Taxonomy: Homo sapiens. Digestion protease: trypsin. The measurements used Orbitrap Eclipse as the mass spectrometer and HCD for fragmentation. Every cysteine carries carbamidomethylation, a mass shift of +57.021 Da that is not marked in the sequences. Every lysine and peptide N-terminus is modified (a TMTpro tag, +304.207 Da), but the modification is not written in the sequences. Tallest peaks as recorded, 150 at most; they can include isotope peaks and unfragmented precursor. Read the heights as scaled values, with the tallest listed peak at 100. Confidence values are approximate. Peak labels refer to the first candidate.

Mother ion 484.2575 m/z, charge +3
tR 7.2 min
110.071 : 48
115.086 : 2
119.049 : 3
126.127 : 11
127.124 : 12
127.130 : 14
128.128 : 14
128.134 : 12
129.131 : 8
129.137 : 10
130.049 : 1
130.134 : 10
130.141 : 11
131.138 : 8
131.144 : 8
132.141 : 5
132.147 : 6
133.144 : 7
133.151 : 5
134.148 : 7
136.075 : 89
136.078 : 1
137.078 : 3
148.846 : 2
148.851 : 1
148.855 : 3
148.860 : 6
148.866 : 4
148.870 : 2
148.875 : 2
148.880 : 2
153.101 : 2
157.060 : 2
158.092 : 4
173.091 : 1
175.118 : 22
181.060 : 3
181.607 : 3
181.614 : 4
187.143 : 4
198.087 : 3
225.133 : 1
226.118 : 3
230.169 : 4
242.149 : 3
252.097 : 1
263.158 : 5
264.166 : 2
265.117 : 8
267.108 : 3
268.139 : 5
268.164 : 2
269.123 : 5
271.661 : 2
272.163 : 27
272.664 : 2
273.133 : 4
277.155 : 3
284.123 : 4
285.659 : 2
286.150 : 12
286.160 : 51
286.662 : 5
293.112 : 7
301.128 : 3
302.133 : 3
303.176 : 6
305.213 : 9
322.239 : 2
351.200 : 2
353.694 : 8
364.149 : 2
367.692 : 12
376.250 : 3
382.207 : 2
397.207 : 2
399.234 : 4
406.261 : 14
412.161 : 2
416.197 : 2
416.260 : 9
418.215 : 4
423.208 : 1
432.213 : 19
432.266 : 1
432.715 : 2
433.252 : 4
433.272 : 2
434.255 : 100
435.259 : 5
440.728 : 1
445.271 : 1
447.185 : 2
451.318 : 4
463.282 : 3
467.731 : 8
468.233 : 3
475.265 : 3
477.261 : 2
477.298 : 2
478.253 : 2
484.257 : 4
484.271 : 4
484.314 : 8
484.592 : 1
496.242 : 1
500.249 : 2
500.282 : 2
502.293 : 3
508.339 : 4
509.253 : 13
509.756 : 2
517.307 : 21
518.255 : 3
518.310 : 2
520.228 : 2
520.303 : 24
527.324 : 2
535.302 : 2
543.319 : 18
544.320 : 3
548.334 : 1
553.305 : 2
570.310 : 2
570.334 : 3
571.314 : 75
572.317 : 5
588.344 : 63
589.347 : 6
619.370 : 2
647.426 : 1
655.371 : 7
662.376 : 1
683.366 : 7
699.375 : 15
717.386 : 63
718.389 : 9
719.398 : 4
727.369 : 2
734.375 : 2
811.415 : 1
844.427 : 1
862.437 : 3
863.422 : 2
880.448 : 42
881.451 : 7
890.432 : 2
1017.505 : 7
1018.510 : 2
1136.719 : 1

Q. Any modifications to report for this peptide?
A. No, none.

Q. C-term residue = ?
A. Arginine, written R.

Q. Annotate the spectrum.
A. 110.071 immonium H; 126.127 tag reporter; 127.124 tag reporter; 127.130 tag reporter; 128.128 tag reporter; 128.134 tag reporter; 129.131 tag reporter; 129.137 tag reporter; 130.134 tag reporter; 130.141 tag reporter; 131.138 tag reporter; 131.144 tag reporter; 132.141 tag reporter; 132.147 tag reporter; 133.144 tag reporter; 133.151 tag reporter; 134.148 tag reporter; 136.075 immonium Y; 137.078 immonium Y M+1; 158.092 y1-NH3; 173.091 int. AT; 175.118 y1; 242.149 int. IQ; 265.117 int. YE-CO; 273.133 int. HY-CO; 277.155 b2-H2O++; 284.123 int. EAT-H2O; 286.150 y2-NH3; 286.160 b2++; 286.662 b2++ M+1; 293.112 int. YE; 301.128 int. HY; 302.133 int. EAT; 303.176 y2; 305.213 intact tag; 364.149 int. YEA; 367.692 b3++; 399.234 y3-NH3; 406.261 a1; 416.260 y3; 423.208 b4-H2O++; 432.213 b4++; 432.715 b4++ M+1; 434.255 b1; 435.259 b1 M+1; 440.728 y7++; 467.731 b5++; 468.233 b5++ M+1; 478.253 parent-H2O+++; 484.257 parent+++; 484.592 parent+++ M+1; 500.249 y8-H2O++; 500.282 y4-NH3; 509.253 y8++; 509.756 y8++ M+1; 517.307 y4; 518.255 b6++; 518.310 y4 M+1; 543.319 a2; 544.320 a2 M+1; 553.305 b2-H2O; 570.334 y5-H2O; 571.314 b2; 572.317 b2 M+1; 588.344 y5; 589.347 y5 M+1; 699.375 y6-H2O; 717.386 y6; 718.389 y6 M+1; 719.398 y6 M+2; 734.375 b3; 862.437 y7-H2O; 863.422 b4; 880.448 y7; 881.451 y7 M+1; 1017.505 y8; 1018.510 y8 M+1

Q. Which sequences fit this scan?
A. EHYEATIQR
Estimated probability: 0.99

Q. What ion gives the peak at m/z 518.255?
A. It is b6++ at m/z 518.255: the first 6 residues (EHYEAT), charge 2+.

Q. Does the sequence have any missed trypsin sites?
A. None.